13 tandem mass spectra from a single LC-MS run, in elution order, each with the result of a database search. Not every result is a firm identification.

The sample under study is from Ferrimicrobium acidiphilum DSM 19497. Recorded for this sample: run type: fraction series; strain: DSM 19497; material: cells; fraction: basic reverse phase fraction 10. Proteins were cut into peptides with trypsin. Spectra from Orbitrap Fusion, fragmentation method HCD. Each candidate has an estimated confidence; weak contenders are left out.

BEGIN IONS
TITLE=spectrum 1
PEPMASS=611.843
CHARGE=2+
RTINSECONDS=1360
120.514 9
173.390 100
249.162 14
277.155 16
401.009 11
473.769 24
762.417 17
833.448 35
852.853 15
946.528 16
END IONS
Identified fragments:
- 249.162: a2
- 277.155: b2
- 473.769: y9²⁺
- 762.417: y7
- 833.448: y8
- 946.528: y9
Best match: LYLATVSDKGR (0.90)
Monoisotopic mass: 1221.6717 Da
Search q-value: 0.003
Taxon: Ferrimicrobium acidiphilum
Residues the ladder does not order: L1-Y2, T5-R11

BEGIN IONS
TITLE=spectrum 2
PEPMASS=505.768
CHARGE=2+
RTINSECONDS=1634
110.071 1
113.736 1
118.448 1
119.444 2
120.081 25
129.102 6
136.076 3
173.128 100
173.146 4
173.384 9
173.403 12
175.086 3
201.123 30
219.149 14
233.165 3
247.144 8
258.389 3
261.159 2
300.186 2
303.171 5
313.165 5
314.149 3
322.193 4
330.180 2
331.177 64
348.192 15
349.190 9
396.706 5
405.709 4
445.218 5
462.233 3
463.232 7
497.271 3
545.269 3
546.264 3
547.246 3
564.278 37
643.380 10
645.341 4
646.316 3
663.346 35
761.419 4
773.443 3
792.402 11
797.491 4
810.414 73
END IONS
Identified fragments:
- 120.081: Imm-F
- 129.102: y1-H2O
- 173.128: a2
- 201.123: b2
- 219.149: internal FV-CO
- 233.165: internal LF-CO
- 247.144: internal FV
- 261.159: internal LF
- 330.180: b3-H2O
- 331.177: y2-H2O
- 348.192: b3
- 349.190: y2
- 396.706: y6-H2O²⁺
- 405.709: y6²⁺
- 445.218: y3-H2O
- 462.233: internal FVTN
- 463.232: y3
- 546.264: y4-H2O
- 547.246: y4-NH3
- 564.278: y4
- 645.341: y5-H2O
- 646.316: y5-NH3
- 663.346: y5
- 792.402: y6-H2O
- 810.414: y6
Best match: SLFVTNW[+15.9949]K (0.75); alternatively anything else (0.25)

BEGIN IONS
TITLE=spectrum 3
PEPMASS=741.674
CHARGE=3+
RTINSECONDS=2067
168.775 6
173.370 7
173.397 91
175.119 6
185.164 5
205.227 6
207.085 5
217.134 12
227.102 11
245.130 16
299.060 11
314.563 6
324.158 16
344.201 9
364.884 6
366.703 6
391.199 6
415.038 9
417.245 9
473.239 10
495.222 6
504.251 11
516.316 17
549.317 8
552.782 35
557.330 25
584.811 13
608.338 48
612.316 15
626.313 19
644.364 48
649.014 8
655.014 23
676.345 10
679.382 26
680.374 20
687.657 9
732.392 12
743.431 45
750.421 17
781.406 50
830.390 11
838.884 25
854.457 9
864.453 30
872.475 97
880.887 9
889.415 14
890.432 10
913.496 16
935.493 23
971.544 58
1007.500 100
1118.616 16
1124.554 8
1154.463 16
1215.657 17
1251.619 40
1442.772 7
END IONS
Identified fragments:
- 175.119: y1
- 366.703: y6-H2O²⁺
- 417.245: y3
- 516.316: y4
- 679.382: y5
- 732.392: y6-H2O
- 750.421: y6
- 864.453: y7
- 935.493: y8
- 1154.463: b11
Best match: YGLQTMC[+57.0215]EGGGMANAYVIER at M+3 (0.90)
Monoisotopic mass: 2218.9809 Da
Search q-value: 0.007
Taxon: Ferrimicrobium acidiphilum
Residues the ladder does not order: Y1-G11, I18-E19

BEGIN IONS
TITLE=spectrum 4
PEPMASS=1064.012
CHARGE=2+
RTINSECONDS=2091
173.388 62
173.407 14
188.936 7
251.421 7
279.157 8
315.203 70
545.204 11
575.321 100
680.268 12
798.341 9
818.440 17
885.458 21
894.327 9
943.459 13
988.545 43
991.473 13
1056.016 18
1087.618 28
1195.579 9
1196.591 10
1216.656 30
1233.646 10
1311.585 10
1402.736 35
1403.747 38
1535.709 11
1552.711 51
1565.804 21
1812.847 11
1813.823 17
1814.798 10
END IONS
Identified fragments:
- 315.203: y3
- 545.204: b6-NH3
- 575.321: y5
- 818.440: y7
- 885.458: y15²⁺
- 894.327: b8-NH3
- 988.545: y9
- 991.473: y17-NH3²⁺
- 1087.618: y10
- 1216.656: y11
- 1402.736: y12
- 1403.747: y12 isotope
- 1535.709: b14-NH3
- 1552.711: b14
- 1565.804: y13
- 1812.847: b16
Best match: AGNN[+0.9840]GFYWEVGIKDPYPAK (0.80); alternatively AGN[+0.9840]NGFYWEVGIKDPYPAK (0.05)
Taxon: Ferrimicrobium acidiphilum

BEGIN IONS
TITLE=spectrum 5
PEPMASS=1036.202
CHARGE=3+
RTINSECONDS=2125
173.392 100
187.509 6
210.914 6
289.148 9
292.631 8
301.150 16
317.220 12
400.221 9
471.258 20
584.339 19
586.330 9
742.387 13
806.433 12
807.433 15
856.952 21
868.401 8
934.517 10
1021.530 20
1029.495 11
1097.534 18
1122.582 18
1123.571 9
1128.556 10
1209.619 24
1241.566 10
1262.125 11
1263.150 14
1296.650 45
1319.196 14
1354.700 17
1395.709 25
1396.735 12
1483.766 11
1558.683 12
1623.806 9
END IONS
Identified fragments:
- 301.150: b3
- 317.220: y3
- 400.221: b4
- 471.258: b5
- 584.339: b6
- 742.387: b15²⁺
- 806.433: y7
- 934.517: y8
- 1021.530: y9
- 1122.582: y10
- 1209.619: y11
- 1262.125: y24²⁺
- 1296.650: y12
- 1395.709: y13
- 1483.766: b15
- 1623.806: y15
Best match: SNVVAISAN[+0.9840]GKAEQIEVVSSTSQFNDIGIK (0.85); alternatively anything else (0.15)
Monoisotopic mass: 3105.5830 Da
Taxon: Ferrimicrobium acidiphilum
Residues the ladder does not order: S1-V3, S7-I15, E16-V17, F24-I27, G28-K30

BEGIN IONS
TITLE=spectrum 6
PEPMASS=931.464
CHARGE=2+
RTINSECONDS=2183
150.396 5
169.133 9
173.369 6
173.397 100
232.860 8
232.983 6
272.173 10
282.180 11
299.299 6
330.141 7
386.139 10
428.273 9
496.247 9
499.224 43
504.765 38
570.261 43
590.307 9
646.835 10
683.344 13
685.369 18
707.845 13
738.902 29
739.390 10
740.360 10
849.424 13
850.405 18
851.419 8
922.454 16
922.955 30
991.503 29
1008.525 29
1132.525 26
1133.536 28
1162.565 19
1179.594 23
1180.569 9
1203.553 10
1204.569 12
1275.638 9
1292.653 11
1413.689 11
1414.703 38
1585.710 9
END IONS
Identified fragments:
- 272.173: y2
- 386.139: b3
- 428.273: y3
- 499.224: b4
- 504.765: y9²⁺
- 570.261: b5
- 646.835: y12²⁺
- 683.344: b6
- 685.369: y6
- 738.902: y14²⁺
- 740.360: b7
- 922.454: precursor-H2O²⁺
- 922.955: precursor-NH3²⁺
- 991.503: y9-NH3
- 1008.525: y9
- 1162.565: y11-NH3
- 1179.594: y11
- 1275.638: y12-NH3
Best match: C[+39.9949]IELAIGNPPEAGERPR (0.70); alternatively anything else (0.30)

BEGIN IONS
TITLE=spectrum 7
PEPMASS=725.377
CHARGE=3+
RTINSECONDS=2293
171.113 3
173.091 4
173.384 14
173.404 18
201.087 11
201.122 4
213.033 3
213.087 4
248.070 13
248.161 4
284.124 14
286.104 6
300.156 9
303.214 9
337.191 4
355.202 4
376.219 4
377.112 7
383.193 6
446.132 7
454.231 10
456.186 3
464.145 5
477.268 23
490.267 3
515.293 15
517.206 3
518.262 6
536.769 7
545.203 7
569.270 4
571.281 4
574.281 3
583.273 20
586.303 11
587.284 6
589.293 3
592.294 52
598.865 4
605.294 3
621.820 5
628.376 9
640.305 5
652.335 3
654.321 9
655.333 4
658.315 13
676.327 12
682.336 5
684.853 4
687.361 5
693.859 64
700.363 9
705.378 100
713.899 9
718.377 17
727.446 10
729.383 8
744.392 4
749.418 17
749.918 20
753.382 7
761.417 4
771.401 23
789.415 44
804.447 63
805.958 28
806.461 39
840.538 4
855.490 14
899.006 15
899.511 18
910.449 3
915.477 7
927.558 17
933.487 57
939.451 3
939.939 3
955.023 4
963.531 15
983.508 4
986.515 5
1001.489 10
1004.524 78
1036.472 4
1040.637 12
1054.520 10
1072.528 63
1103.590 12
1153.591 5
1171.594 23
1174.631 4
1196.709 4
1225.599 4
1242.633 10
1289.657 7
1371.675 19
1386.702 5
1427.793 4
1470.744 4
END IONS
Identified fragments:
- 248.070: b2
- 300.156: internal LAD
- 303.214: y2
- 377.112: b3
- 446.132: b4-H2O
- 464.145: b4
- 515.293: y4
- 545.203: b5-H2O
- 598.865: y11²⁺
- 628.376: y5
- 705.378: y13-NH3²⁺
- 713.899: y13²⁺
- 727.446: y6
- 749.418: y14²⁺
- 749.918: y14²⁺ isotope
- 805.958: y15²⁺
- 806.461: y15²⁺ isotope
- 840.538: y7
- 855.490: y16²⁺
- 899.006: y17²⁺
- 899.511: y17²⁺ isotope
- 927.558: y8
- 955.023: y18-NH3²⁺
- 963.531: y18²⁺
- 1040.637: y9
Best match: SC[+57.0215]ESVLADDGVISLVIPDKR at M+1 (0.99)
Monoisotopic mass: 2172.1096 Da
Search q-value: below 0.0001
Taxon: Ferrimicrobium acidiphilum
Residues the ladder does not order: S1-C2, G10-V11, P17-D18, K19-R20
Further peaks fit a co-eluting peptide: LSGPYSLAPNAVAEVIDTQTK/3 at m/z 725.38, with b2 201.122, y2 248.161, y3 376.219, y4 477.268, b5 518.262, y5 592.294, b6 605.294, b7 718.377, b8 789.415, y7 804.447, y8 933.487, y9 1004.524, y10 1103.590, y11 1174.631

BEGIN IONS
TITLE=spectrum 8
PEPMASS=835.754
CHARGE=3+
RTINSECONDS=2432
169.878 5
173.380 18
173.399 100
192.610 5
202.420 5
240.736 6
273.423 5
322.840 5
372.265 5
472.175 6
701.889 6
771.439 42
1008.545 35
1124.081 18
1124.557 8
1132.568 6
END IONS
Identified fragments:
- 472.175: b5-H2O
- 771.439: y7
- 1008.545: y18²⁺
- 1124.081: y21²⁺
Best match: EESGSPDLDAHLEQLLPTIGEVR (0.60); alternatively anything else (0.40)

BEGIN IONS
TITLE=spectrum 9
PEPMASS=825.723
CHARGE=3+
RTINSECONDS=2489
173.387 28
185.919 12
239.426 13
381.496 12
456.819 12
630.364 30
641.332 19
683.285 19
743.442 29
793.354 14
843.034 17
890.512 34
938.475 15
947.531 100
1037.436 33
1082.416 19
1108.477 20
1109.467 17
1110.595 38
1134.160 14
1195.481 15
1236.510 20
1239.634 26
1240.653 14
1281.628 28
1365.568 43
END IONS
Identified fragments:
- 630.364: y5
- 683.285: b11²⁺
- 743.442: y6
- 793.354: b6
- 890.512: y7
- 947.531: y8
- 1037.436: b8
- 1108.477: b9
- 1110.595: y9
- 1236.510: b10
- 1239.634: y10
- 1365.568: b11
Best match: DRW[+15.9949]FTADEAQEYGFIDQVIR (0.35); alternatively anything else (0.65)

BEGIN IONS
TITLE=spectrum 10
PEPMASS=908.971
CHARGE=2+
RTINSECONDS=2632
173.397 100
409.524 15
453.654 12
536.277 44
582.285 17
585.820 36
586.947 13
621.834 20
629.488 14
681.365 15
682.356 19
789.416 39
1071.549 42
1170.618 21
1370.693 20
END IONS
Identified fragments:
- 582.285: internal PNAVAE
- 789.416: b8
- 1071.549: b11
- 1170.618: b12
- 1370.693: b14
Best match: LSGPYSLAPNAVAEVIDT (0.60); alternatively anything else (0.40)

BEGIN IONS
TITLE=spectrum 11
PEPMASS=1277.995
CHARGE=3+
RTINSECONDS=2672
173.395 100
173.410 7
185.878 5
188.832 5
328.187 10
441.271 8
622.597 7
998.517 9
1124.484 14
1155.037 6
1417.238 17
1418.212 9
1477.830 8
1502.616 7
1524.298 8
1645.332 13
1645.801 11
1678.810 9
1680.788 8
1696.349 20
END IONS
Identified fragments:
- 328.187: b3
- 441.271: b4
- 998.517: b10
- 1417.238: y27²⁺
- 1477.830: y15
- 1645.332: y32²⁺
Best match: DVIITGGENVSSIEVEDALFQHPAVSEVAVIGVPDPK at M+1 (0.60); alternatively anything else (0.40)

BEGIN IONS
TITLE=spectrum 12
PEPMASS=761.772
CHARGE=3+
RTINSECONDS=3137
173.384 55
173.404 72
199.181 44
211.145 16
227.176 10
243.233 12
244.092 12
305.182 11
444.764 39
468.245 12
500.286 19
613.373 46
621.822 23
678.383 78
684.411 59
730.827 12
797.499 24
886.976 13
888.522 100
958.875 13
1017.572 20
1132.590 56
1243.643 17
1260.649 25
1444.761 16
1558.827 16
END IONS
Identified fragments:
- 199.181: a2
- 211.145: internal IP
- 227.176: b2
- 244.092: internal QD
- 305.182: y3
- 444.764: y8²⁺
- 468.245: y4
- 500.286: internal PLFAA
- 613.373: internal PLFAAL
- 621.822: y11-H2O²⁺
- 678.383: y6
- 888.522: y8
- 1017.572: y9
- 1132.590: y10
- 1260.649: y11
- 1444.761: y13
Best match: LIPLFAALALQDQ[+0.9840]PLPLYASK (0.90)
Monoisotopic mass: 2282.2926 Da
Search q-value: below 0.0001
Taxon: Ferrimicrobium acidiphilum
Residues the ladder does not order: P3-L8, A9-L10, P14-L15, P16-L17, A19-K21

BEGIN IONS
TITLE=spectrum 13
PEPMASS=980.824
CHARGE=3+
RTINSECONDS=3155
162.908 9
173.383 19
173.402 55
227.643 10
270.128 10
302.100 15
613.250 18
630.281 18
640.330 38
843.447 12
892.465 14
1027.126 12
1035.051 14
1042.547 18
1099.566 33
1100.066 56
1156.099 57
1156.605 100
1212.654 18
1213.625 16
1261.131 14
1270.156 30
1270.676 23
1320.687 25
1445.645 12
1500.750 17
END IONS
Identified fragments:
- 302.100: b3
- 613.250: b6-NH3
- 630.281: b6
- 640.330: y6
- 892.465: y17²⁺
- 1099.566: y21²⁺
- 1100.066: y21²⁺ isotope
- 1156.099: y22²⁺
- 1156.605: y22²⁺ isotope
- 1212.654: y23²⁺
- 1261.131: y24-NH3²⁺
- 1500.750: y14
Best match: DDATNIIDAEVAVITSIGHDHLPQLGPE (0.90)
Monoisotopic mass: 2939.4512 Da
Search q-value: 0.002
Taxon: Ferrimicrobium acidiphilum
Residues the ladder does not order: D1-A3, T4-N5, D8-V11, A12-I14, T15-L22, P23-E28